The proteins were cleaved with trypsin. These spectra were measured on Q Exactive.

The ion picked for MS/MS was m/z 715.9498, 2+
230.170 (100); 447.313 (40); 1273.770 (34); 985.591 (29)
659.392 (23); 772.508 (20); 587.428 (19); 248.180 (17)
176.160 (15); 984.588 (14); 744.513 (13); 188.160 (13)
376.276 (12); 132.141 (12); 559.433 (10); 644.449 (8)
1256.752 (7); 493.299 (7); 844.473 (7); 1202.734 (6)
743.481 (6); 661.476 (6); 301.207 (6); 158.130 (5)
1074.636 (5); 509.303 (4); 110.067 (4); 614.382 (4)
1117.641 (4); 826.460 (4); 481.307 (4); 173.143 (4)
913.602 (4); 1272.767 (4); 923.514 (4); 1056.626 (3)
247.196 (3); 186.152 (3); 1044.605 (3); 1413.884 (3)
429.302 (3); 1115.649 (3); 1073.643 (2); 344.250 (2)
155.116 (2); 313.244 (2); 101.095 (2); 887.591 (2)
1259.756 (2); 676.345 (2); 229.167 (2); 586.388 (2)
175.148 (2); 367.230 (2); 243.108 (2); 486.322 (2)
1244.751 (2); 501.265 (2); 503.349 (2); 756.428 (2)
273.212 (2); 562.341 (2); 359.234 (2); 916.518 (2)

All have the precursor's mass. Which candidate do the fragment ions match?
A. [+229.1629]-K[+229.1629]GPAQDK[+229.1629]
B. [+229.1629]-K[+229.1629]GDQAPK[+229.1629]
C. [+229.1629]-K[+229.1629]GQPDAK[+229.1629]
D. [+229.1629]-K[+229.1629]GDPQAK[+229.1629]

C, i.e. [+229.1629]-K[+229.1629]GQPDAK[+229.1629].

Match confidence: confident
Assignments: 230.170 (tag ion); 376.276 (y1); 429.302 (y2-H2O); 447.313 (y2); 559.433 (a1); 562.341 (y3); 587.428 (b1); 644.449 (b2); 659.392 (y4); 744.513 (a3); 772.508 (b3); 826.460 (y6-H2O); 844.473 (y6); 984.588 (b5)